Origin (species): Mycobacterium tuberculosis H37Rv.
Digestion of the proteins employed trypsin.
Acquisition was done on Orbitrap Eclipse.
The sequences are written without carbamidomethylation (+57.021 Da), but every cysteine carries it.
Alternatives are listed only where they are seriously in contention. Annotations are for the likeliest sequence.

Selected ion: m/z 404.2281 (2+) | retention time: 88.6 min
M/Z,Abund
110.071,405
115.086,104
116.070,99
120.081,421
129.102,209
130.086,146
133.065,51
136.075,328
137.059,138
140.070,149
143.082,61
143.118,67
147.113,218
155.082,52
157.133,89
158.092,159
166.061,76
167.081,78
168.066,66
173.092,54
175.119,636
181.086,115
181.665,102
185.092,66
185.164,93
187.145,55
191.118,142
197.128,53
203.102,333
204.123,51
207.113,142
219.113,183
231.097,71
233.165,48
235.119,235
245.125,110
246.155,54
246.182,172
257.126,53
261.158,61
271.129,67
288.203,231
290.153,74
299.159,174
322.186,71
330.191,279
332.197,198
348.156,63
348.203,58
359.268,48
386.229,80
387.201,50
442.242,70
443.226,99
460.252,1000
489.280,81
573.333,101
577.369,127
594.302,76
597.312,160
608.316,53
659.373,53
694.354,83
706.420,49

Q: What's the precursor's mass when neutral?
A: 806.442 Da [(m/z − 1.00728) × 2].

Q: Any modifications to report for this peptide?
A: No, nothing to report.

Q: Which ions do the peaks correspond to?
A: imm. H 110.07; y1-NH3 158.09; y1 175.12; y2-NH3 245.13; y5-H2O^2+ 290.15; y5^2+ 299.16; b3-H2O 330.19; b3 348.20; y4-H2O 442.24; y4-NH3 443.23; y4 460.25; y5 597.31

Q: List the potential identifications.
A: LPHPTSR (prob. 99%)

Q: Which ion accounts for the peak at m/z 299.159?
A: m/z 299.159 is due to y5^2+, that is, the last 5 residues (HPTSR), charge 2+.

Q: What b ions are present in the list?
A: b3.

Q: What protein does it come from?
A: Probable transcriptional regulatory protein (Rv1404, P71672), residues 92 to 98.